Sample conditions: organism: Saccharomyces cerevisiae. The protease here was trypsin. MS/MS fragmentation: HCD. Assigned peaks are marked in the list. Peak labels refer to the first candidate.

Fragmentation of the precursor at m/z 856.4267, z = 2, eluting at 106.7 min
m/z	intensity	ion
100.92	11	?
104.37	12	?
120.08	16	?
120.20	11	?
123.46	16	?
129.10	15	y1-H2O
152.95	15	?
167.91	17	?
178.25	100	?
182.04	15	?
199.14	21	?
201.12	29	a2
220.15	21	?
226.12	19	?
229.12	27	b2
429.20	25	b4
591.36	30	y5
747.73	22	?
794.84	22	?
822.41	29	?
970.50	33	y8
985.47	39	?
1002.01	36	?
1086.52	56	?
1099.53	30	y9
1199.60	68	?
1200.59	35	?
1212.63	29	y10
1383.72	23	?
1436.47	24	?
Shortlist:
- DIEAALETYN(deam)LMSLK 85%
Formula: C75H122N16O27S
Intensity explained: 26%
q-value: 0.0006